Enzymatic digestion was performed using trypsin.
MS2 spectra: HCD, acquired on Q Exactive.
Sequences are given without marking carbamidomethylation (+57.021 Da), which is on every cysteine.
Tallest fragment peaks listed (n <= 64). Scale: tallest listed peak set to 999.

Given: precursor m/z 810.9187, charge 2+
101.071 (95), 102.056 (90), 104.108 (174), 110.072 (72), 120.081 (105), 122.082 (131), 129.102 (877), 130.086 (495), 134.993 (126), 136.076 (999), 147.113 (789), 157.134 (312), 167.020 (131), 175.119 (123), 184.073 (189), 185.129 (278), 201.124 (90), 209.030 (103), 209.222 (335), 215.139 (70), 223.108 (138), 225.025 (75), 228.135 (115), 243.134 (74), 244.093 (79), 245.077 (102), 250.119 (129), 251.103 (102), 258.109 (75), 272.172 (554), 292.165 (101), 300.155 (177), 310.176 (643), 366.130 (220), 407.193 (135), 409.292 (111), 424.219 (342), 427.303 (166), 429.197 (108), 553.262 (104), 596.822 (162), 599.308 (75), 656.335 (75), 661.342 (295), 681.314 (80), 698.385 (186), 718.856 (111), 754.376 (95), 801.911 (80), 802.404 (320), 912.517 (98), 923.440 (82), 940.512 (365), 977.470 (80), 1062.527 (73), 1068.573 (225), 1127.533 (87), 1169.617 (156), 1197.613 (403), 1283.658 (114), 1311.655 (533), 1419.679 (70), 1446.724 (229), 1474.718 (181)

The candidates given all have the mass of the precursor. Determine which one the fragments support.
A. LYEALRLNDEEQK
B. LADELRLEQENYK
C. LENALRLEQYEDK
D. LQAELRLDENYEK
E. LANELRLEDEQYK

B

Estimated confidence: very strong, 99%
Peak annotations: 136.076 immonium Y, 129.102 y1-H2O, 147.113 y1, 310.176 y2, 1311.655 b11, 130.086 y1-NH3, 1197.613 b10, 940.512 b8, 424.219 y3, 802.404 precursor-NH3^2, 157.134 a2, 661.342 y10^2, 185.129 b2, 1446.724 a12, 1068.573 b9, 698.385 b6, 1474.718 b12, 300.155 b3, 596.822 y9^2, 1169.617 a10, 407.193 y3-NH3, 1283.658 a11, 718.856 y11^2, 429.197 b4, 553.262 y4, 245.077 int. DE, 292.165 y2-H2O, 912.517 a8, 754.376 y12^2, 101.071 immonium Q, 102.056 immonium E, 923.440 y7, 801.911 precursor-H2O^2, 244.093 int. EN, 599.308 b10^2, 656.335 b11^2, 258.109 int. EQ, 243.134 int. EL, 1062.527 y8-NH3, 1419.679 y11-NH3, 215.139 int. EL-CO